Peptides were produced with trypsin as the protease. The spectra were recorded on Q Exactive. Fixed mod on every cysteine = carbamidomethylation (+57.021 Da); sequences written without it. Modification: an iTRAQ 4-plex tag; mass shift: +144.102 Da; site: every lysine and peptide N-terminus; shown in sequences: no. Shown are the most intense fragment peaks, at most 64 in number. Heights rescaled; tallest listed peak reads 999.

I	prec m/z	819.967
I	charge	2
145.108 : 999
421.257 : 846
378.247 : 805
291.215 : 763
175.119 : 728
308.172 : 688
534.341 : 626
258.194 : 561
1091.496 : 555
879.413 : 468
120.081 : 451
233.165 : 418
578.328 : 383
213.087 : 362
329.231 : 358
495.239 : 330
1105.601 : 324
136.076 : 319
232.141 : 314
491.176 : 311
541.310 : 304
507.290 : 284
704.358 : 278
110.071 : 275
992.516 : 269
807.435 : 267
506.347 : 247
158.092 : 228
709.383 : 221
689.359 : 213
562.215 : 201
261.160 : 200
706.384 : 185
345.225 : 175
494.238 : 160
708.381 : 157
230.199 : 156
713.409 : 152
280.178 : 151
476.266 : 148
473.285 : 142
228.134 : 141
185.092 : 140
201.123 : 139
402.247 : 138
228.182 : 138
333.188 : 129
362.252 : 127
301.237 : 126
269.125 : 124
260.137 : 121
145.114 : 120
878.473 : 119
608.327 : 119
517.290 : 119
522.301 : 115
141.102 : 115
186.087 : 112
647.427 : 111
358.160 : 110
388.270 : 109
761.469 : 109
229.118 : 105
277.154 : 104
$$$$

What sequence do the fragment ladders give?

Given a precursor m/z of 819.967 and a charge of 2+, the neutral mass equals 1637.919 Da.

y series | from C-terminus | start H2O + H+ (19.018):
y1 291.215: +272.197 = K(+144.10)
y2 378.247: +87.032 = S
y3 507.290: +129.043 = E
y4 578.328: +71.038 = A
y5 706.384: +128.056 = Q
y6 807.435: +101.051 = T
y7 878.473: +71.038 = A
y8 992.516: +114.043 = N
y9 1105.601: +113.085 = L/I
Last y ion to MH+: 533.33 = an unread stretch

b series, N-terminal residue first, counted from a proton (1.007):
b1 308.172: +307.165 = Y with the terminal +144.10
b2 421.257: +113.085 = L/I
b3 534.341: +113.084 = L/I
b4 647.427: +113.086 = L/I
b5 761.469: +114.042 = N

The match is YLILNATQAESK (calculated mass 1637.923 Da). These steps cannot tell L from I.

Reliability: 0.99
Ion assignments:
| m/z | ion |
|---|---|
| 291.215 | y1 |
| 378.247 | y2 |
| 507.290 | y3 |
| 578.328 | y4 |
| 706.384 | y5 |
| 807.435 | y6 |
| 878.473 | y7 |
| 992.516 | y8 |
| 1105.601 | y9 |
| 308.172 | b1 |
| 421.257 | b2 |
| 534.341 | b3 |
| 647.427 | b4 |
| 761.469 | b5 |
| 689.359 | y5-NH3 |
| 280.178 | a1 |
| 506.347 | a3 |
| 136.076 | Y immonium |
| 145.108 | intact tag |